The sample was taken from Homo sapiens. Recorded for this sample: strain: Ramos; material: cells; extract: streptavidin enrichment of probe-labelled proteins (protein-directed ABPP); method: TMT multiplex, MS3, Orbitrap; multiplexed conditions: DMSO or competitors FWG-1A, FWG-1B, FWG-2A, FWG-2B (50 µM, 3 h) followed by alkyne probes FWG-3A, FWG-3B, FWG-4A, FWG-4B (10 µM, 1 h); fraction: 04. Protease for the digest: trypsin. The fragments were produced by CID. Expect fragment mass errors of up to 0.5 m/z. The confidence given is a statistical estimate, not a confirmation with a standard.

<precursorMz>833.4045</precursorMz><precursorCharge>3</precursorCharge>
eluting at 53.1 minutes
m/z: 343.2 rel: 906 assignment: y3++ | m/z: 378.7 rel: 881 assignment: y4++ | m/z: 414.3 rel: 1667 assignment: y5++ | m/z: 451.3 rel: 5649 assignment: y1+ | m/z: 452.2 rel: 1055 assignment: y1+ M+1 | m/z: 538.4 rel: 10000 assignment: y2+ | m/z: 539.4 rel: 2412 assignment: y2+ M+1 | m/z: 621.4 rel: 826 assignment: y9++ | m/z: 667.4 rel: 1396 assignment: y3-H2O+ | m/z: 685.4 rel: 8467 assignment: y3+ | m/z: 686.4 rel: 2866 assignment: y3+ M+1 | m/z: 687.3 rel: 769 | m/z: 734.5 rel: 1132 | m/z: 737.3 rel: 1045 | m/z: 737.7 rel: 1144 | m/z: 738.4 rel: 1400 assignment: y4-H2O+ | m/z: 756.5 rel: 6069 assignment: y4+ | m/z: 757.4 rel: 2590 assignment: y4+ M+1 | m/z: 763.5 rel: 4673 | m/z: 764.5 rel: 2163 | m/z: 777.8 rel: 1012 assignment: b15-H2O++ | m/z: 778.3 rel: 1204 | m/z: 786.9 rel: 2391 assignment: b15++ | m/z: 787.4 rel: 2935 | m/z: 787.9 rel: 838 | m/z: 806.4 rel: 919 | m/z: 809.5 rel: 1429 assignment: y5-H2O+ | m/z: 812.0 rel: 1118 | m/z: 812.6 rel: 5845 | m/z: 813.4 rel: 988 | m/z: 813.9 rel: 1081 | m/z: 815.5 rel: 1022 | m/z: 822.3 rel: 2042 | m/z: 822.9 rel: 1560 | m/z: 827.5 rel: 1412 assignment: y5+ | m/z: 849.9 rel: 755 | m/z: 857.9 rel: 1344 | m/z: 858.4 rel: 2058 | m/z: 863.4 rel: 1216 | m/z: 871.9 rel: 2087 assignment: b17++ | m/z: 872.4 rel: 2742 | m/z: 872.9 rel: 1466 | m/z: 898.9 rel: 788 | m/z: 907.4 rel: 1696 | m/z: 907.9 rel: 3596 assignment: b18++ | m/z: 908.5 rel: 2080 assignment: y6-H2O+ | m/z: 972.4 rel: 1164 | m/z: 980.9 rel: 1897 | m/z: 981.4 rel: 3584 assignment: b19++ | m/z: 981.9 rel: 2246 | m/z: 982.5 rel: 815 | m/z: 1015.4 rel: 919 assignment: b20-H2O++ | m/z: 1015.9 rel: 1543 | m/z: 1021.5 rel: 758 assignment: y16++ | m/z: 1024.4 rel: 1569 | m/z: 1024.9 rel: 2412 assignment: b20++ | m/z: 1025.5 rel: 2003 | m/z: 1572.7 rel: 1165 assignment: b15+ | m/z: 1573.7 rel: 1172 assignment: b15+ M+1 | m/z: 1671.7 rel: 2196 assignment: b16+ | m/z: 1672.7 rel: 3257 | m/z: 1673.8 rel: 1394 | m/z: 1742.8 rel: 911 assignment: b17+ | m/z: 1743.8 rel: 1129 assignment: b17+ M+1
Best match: VTGEADVEFATHEDAVAAM[+15.9949]SK[+304.2071]
Chance of being right: 0.90
Intensity explained: 56%
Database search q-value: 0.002
Protein's organism: Homo sapiens
Observed mass: 2497.192 Da
Residues whose order the peaks leave open: V1-A5, D6-H12, E13-A15